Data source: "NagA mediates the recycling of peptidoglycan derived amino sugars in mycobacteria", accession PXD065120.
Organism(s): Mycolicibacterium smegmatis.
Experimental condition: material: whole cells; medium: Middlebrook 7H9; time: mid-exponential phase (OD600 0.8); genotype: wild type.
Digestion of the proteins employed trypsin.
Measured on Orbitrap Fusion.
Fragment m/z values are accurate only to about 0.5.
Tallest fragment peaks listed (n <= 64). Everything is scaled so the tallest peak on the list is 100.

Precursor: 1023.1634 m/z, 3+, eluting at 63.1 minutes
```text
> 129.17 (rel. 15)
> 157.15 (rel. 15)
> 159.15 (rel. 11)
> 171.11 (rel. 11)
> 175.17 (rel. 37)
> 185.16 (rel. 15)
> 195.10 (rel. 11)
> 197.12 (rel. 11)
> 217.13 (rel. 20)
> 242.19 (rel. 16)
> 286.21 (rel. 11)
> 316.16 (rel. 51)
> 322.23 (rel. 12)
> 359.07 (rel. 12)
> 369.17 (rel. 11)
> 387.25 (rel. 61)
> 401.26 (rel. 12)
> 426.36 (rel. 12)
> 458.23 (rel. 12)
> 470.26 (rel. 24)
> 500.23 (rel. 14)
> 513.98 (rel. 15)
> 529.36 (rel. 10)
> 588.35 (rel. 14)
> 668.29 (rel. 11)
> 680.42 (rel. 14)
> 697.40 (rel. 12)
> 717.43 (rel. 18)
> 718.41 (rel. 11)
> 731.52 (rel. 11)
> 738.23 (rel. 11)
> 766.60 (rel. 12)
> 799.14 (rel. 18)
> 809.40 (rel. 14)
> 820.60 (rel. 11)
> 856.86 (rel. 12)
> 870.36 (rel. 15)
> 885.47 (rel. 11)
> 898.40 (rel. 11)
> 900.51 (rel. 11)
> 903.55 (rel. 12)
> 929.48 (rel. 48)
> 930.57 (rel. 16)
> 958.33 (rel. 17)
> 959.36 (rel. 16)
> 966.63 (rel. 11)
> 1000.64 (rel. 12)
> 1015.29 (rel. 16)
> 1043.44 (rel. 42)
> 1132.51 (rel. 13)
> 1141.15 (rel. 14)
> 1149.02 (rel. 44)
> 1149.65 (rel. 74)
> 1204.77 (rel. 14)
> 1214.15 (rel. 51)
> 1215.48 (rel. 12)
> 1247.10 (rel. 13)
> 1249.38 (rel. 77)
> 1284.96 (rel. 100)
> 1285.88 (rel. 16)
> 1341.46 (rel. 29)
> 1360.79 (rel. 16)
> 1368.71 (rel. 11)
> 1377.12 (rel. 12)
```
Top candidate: TDVAIAAEPDAHYVLISTRDPDEHEFR
Chance of being right: 0.90
Modified residues: none
Molecular formula: C134H203N37O46
Precursor mass error: +0.0 ppm
Backbone bonds with an ion: 12 of 26
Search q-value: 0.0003
From protein: CysO-cysteine peptidase (MSMEI_4780, I7FR33)
Protein positions: 91-117
Taxon: Mycolicibacterium smegmatis
Residues the ladder does not order: T1-D2, A7-E8, P9-D10, A11-D20, P21-D22, H24-E25
Marked peaks:
```text
> 129.17 (rel. 15) (?)
> 157.15 (rel. 15) (y1-H2O)
> 159.15 (rel. 11) (?)
> 171.11 (rel. 11) (?)
> 175.17 (rel. 37) (y1)
> 185.16 (rel. 15) (?)
> 195.10 (rel. 11) (?)
> 197.12 (rel. 11) (?)
> 217.13 (rel. 20) (b2)
> 242.19 (rel. 16) (?)
> 286.21 (rel. 11) (?)
> 316.16 (rel. 51) (b3)
> 322.23 (rel. 12) (y2)
> 359.07 (rel. 12) (?)
> 369.17 (rel. 11) (b4-H2O)
> 387.25 (rel. 61) (b4)
> 401.26 (rel. 12) (?)
> 426.36 (rel. 12) (?)
> 458.23 (rel. 12) (?)
> 470.26 (rel. 24) (?)
> 500.23 (rel. 14) (b5)
> 513.98 (rel. 15) (?)
> 529.36 (rel. 10) (?)
> 588.35 (rel. 14) (y4)
> 668.29 (rel. 11) (?)
> 680.42 (rel. 14) (?)
> 697.40 (rel. 12) (?)
> 717.43 (rel. 18) (y5)
> 718.41 (rel. 11) (y5 isotope)
> 731.52 (rel. 11) (?)
> 738.23 (rel. 11) (?)
> 766.60 (rel. 12) (y19+++)
> 799.14 (rel. 18) (y13-H2O++)
> 809.40 (rel. 14) (?)
> 820.60 (rel. 11) (?)
> 856.86 (rel. 12) (?)
> 870.36 (rel. 15) (?)
> 885.47 (rel. 11) (?)
> 898.40 (rel. 11) (?)
> 900.51 (rel. 11) (?)
> 903.55 (rel. 12) (?)
> 929.48 (rel. 48) (y7)
> 930.57 (rel. 16) (y7 isotope)
> 958.33 (rel. 17) (?)
> 959.36 (rel. 16) (?)
> 966.63 (rel. 11) (?)
> 1000.64 (rel. 12) (?)
> 1015.29 (rel. 16) (?)
> 1043.44 (rel. 42) (y17++)
> 1132.51 (rel. 13) (?)
> 1141.15 (rel. 14) (?)
> 1149.02 (rel. 44) (y19++)
> 1149.65 (rel. 74) (?)
> 1204.77 (rel. 14) (y20-H2O++)
> 1214.15 (rel. 51) (?)
> 1215.48 (rel. 12) (?)
> 1247.10 (rel. 13) (?)
> 1249.38 (rel. 77) (y21++)
> 1284.96 (rel. 100) (y22++)
> 1285.88 (rel. 16) (?)
> 1341.46 (rel. 29) (y23++)
> 1360.79 (rel. 16) (?)
> 1368.71 (rel. 11) (?)
> 1377.12 (rel. 12) (y24++)
```